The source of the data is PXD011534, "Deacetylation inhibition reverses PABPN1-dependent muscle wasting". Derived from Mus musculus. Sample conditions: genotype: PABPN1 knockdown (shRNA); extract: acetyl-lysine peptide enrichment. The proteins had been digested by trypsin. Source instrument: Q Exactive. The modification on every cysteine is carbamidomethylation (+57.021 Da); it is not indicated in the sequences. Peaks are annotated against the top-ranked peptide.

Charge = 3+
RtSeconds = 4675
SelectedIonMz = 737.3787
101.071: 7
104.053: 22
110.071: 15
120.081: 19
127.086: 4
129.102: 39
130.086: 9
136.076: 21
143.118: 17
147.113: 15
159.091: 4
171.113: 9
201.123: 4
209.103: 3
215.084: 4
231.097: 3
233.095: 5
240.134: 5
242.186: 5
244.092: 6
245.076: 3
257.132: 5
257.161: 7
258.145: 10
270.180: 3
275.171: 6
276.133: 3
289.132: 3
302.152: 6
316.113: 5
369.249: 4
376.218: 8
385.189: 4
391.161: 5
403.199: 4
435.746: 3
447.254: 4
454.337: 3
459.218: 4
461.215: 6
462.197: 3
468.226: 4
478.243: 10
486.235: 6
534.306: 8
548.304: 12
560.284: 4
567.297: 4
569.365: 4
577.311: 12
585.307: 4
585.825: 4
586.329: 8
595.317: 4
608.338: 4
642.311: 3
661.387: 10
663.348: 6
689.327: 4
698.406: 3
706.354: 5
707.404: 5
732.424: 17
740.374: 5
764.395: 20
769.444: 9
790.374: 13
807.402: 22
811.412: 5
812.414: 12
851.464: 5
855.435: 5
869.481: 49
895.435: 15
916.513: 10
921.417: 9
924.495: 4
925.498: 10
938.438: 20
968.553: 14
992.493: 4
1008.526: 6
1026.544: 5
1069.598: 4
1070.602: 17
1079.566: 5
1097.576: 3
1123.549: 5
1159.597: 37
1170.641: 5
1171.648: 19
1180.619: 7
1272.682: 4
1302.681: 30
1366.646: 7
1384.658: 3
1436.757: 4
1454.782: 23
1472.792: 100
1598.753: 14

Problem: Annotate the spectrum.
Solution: y1 = 147.113, y3 = 478.243, y4 = 577.311, y5 = 706.354, y6 = 807.402, y7 = 938.438, b2 = 242.186, b4 = 454.337, b5 = 569.365, b6 = 698.406, b7 = 769.444, b8 = 916.513, b10 = 1159.597, b11 = 1272.682, y1-H2O = 129.102, y1-NH3 = 130.086, y3-NH3 = 461.215, y4-NH3 = 560.284, y5-NH3 = 689.327, y6-NH3 = 790.374, y7-NH3 = 921.417, b7-H2O^2+ = 376.218, int(DEA) = 316.113, int(FQD) = 391.161, int(AFQD) = 462.197, immonium Q = 101.071, immonium M = 104.053, immonium F = 120.081

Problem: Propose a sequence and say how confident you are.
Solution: LKLVDEAFQDLMTEVCK[Carbamyl]K, 0.90

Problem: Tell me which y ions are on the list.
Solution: y1, y3, y4, y5, y6 and y7.